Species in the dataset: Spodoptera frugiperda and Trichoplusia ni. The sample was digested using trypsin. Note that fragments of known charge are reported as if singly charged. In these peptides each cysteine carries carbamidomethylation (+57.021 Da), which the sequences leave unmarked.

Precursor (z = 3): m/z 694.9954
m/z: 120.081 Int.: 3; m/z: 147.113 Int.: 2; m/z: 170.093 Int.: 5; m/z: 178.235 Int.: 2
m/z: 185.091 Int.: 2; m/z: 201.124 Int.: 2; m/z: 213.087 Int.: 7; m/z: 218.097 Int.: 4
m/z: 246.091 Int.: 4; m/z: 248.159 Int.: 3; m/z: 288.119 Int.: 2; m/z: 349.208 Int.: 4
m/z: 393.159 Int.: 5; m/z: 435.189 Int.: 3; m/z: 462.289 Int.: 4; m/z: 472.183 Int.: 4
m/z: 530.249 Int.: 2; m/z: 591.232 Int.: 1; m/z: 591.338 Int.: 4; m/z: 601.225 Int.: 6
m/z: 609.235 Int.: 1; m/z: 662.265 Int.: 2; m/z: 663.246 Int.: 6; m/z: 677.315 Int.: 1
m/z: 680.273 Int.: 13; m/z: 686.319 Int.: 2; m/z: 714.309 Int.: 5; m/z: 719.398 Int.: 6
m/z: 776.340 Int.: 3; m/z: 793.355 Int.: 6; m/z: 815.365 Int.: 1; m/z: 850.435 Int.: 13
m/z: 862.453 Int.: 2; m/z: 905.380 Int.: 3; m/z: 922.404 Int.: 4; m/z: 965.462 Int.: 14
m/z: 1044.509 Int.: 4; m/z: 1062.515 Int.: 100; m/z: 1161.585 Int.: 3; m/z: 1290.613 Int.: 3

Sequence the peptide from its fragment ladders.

Precursor at m/z 694.9954 and 3+, hence neutral mass 2081.964 Da.

From the C-terminus, the y series, with water plus one proton (19.018) as its origin:
y1 147.113: +128.095 = K
y2 248.159: +101.046 = T
y3 349.208: +101.049 = T
y4 462.289: +113.081 = L/I
y5 591.338: +129.049 = E
y6 719.398: +128.060 = Q
y7 850.435: +131.037 = M
y8 965.462: +115.027 = D
y9 1062.515: +97.053 = P
y10 1161.585: +99.070 = V
y11 1290.613: +129.028 = E
Beyond the last y ion, up to the whole peptide (MH+): 792.36 = an unassigned stretch

Stepping through the b ions from the N-terminus, beginning from a proton (1.007):
b2 246.091: +245.084 = a mass that would fit M + N
b3 393.159: +147.068 = F
b5 609.235: +216.076 = a mass that would fit D + T, or E + S
b6 680.273: +71.038 = A
b7 793.355: +113.082 = L/I
b8 922.404: +129.049 = E

Result: {245.084}F{216.076}ALEVPDMQELTTK, incomplete where a mass is shown. Mass does not tell L from I, so L stands for either.

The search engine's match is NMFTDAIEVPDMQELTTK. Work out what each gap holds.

245.084 = NM (calculated 245.083)
216.076 = TD (calculated 216.075)
Calculated mass 2081.965 Da; observed 2081.964 Da.

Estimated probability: 99%
Peak labels: 1062.515 = y9; 965.462 = y8; 850.435 = y7; 680.273 = b6; 213.087 = internal-PD; 793.355 = b7; 663.246 = b6-17; 719.398 = y6; 393.159 = b3; 714.309 = internal-PDMQEL; 462.289 = y4; 922.404 = b8; 1044.509 = y9-18; 591.338 = y5; 349.208 = y3; 218.097 = a2; 472.183 = internal-PDMQ; 246.091 = b2; 248.159 = y2; 120.081 = immonium F; 905.380 = b8-17; 1290.613 = y11; 1161.585 = y10; 435.189 = internal-FTDA; 288.119 = internal-TDA; 662.265 = b6-18; 185.091 = internal-PD-28; 147.113 = y1; 609.235 = b5